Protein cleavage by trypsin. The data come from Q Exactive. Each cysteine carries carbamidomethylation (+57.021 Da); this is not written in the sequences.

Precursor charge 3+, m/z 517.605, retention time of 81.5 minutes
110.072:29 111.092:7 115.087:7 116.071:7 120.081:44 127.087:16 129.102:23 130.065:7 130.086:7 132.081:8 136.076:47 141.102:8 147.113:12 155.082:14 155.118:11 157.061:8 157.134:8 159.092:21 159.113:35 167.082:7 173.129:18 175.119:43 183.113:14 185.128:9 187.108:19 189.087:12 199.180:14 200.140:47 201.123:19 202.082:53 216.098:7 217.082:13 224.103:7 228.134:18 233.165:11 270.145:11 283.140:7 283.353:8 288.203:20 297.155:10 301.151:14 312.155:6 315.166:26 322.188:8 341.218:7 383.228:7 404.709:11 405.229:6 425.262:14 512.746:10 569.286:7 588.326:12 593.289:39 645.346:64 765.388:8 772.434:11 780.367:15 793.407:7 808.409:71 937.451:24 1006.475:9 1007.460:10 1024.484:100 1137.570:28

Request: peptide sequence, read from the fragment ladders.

A neutral mass of 1549.793 Da follows from the precursor at m/z 517.605 with charge 3+.

The y ions, taken from the C-terminus, build up from water plus a proton (19.018):
y1 175.119: +156.101 = R
y2 288.203: +113.084 = L/I
y3 425.262: +137.059 = H
y4 588.326: +163.064 = Y
y5 645.346: +57.020 = G
y6 808.409: +163.063 = Y
y7 937.451: +129.042 = E
y8 1024.484: +87.033 = S
y9 1137.570: +113.086 = L/I
From the final y ion to the whole peptide (MH+): 413.23 = an unresolved gap

Take a proton (1.007) as the start and read the b series from the N-terminus:
b2 187.108: +186.101 = a gap that could be S + V
b3 301.151: +114.043 = N

b 301.151 plus y 1137.570 differs from the neutral mass plus two protons by 113.09 = L/I

So far the sequence reads <186.101>NLLSEYGYHLR, with masses in place of the unread parts. Any L could be I.

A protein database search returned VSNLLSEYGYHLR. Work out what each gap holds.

VS accounts for the 186.101 gap (calc. 186.100).
Whole peptide: calculated 1549.789 Da, measured 1549.793.

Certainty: 0.99
Fragment matches:
* 175.119 = y(1) +R
* 288.203 = y(2) +L
* 425.262 = y(3) +H
* 588.326 = y(4) +Y
* 645.346 = y(5) +G
* 808.409 = y(6) +Y
* 404.709 = y(6)++
* 937.451 = y(7) +E
* 1024.484 = y(8) +S
* 512.746 = y(8)++
* 1137.570 = y(9) +L
* 569.286 = y(9)++
* 187.108 = b(2) +VS
* 301.151 = b(3) +N
* 1006.475 = y(8)-H2O
* 1007.460 = y(8)-NH3
* 283.140 = b(3)-H2O
* 159.113 = a(2)
* 173.129 = int(LS-CO)
* 183.113 = int(LS-H2O)
* 189.087 = int(SE-CO)
* 200.140 = int(NL-CO)
* 201.123 = int(LS)
* 202.082 = int(SN)
* 217.082 = int(SE)
* 228.134 = int(NL)
* 297.155 = int(SNL-H2O)
* 315.166 = int(SNL)
* 341.218 = int(NLL)
* 110.072 = imm H
* 136.076 = imm Y